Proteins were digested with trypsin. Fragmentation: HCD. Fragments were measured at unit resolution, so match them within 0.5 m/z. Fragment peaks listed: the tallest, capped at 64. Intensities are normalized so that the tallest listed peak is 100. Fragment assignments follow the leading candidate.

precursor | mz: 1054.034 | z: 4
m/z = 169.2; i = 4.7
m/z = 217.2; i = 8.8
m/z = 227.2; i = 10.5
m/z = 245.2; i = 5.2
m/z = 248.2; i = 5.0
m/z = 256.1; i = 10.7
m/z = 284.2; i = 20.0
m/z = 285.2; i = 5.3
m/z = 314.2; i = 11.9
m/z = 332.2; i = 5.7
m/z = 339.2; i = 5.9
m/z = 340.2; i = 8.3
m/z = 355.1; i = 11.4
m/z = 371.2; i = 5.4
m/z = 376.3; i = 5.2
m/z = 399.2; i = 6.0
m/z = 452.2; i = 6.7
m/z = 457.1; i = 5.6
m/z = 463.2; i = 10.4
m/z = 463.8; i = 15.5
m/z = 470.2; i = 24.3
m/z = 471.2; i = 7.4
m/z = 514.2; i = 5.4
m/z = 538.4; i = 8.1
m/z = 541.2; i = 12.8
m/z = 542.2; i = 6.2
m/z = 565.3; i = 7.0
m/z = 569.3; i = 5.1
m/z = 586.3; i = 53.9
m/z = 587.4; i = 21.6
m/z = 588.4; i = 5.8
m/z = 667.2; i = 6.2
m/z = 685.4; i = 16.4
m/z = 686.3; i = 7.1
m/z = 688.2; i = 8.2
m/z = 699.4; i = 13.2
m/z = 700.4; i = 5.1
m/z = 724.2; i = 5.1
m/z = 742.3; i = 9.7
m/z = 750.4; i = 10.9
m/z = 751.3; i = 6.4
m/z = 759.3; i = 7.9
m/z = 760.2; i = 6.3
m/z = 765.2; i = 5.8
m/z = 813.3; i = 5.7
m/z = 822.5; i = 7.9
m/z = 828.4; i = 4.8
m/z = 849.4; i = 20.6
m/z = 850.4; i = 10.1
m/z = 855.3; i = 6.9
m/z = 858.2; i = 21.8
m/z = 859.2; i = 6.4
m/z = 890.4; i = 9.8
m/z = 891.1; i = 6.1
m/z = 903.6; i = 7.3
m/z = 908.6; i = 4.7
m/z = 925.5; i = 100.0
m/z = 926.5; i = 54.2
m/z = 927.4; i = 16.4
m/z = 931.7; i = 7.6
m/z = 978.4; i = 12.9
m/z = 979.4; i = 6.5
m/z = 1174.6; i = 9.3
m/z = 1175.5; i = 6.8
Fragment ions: 248.2 y2 +TK, 376.3 y3 +Q, 245.2 y4^2 +L, 586.3 y5 +P, 699.4 y6 +L, 828.4 y7 +E, 925.5 y8 +P, 463.2 y8^2, 685.4 y12^2, 452.2 b4, 565.3 b5 +L, 750.4 b7 +GQ, 849.4 b8 +V, 978.4 b9 +E, 538.4 b10^2 +P, 1174.6 b11 +V, 822.5 b15^2, 858.2 b16^2 +A, 569.3 y5-NH3, 587.4 y5 isotope, 700.4 y6 isotope, 751.3 b7 isotope, 850.4 b8 isotope, 926.5 y8 isotope, 979.4 b9 isotope, 1175.5 b11 isotope
Sequences that fit:
1. GLSH[Carbamidomethyl]LGQVEPVPWADAFAGPEDDLDLGPFSLPELPLQTK (outside chance, 35%)
2. [Carbamidomethyl]-GLSHLGQVEPVPWADAFAGPEDDLDLGPFSLPELPLQTK (outside chance, 35%)
3. something unlisted (outside chance, 30%)
These differ only in where the modification sits.
Precursor neutral mass: 4212.107 Da